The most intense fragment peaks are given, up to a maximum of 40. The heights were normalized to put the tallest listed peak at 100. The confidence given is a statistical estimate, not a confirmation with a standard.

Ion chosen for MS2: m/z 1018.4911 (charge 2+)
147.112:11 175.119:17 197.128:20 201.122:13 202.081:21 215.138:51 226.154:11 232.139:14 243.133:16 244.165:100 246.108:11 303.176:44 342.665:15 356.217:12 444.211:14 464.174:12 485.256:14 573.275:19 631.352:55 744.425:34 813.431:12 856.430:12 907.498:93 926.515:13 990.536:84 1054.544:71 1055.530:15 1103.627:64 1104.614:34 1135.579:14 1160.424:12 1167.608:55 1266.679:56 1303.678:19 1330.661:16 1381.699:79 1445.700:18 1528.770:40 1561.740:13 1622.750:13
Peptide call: EISNFDYLM[Oxidation]YLNTIAGR
Posterior probability: 99%
Modifications: oxidation on M9
Chemical formula: C91H138N22O29S
Calculated monoisotopic mass: 2034.9721 Da
Precursor mass error: -2.2 ppm
Backbone bonds with an ion: 12 of 16
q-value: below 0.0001
Labelled peaks:
175.12  y1
232.14  y2
303.18  y3
631.35  y6
744.43  y7
907.50  y8
1054.54  y9
1167.61  y10
1330.66  y11
1445.70  y12
243.13  b2
444.21  b4
990.54  y9-CH4SO
1266.68  y11-CH4SO
1381.70  y12-CH4SO
1528.77  y13-CH4SO
573.28  b5-H2O
215.14  a2
201.12  internal-IS
202.08  internal-SN
464.17  internal-SNFD

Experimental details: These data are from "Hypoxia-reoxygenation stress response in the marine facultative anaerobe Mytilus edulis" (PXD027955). Source organism: Mytilus edulis. Conditions of this sample: material: digestive gland mitochondria; extract: phosphoprotein enrichment; treatment: normoxic control. Cleaved with trypsin. MS instrument: Q Exactive.